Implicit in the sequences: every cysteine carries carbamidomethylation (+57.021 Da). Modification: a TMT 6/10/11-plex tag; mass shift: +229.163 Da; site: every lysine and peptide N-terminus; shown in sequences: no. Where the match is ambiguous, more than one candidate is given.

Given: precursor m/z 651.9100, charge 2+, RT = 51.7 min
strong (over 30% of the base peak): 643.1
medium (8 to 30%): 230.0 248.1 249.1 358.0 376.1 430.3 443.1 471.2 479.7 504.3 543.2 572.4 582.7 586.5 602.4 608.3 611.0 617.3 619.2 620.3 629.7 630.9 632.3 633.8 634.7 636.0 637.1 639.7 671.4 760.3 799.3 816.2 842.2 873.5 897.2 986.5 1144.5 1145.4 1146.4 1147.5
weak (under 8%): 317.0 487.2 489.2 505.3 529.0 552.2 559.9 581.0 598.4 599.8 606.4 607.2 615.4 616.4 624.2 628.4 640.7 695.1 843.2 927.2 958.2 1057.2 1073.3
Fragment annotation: 376.1 is y1, 504.3 is y2, 643.1 is p-H2O 2+, 986.5 is y8
Proposed sequence: SVAAALGQK
Confidence: more likely than not, 65%
Not ruled out: QTLGVAQK (less likely, 10%)
Observed mass: 1301.805 Da

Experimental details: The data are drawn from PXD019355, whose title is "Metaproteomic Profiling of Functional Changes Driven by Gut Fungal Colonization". Sample organism: Mus musculus. Gnotobiotic mice were colonized with a bacterial consortium, a fungal consortium, both, or kept germ-free to study how gut fungi change the host proteome. Jejunal tissue was analysed with TMT 6-plex labelling, with several samples mixed in each run. Experimental condition: material: jejunal tissue. The enzyme used for digestion was trypsin. Acquisition details: instrument Orbitrap Fusion Lumos, fragmentation CID. MS2 resolution: low (0.5 m/z tolerance).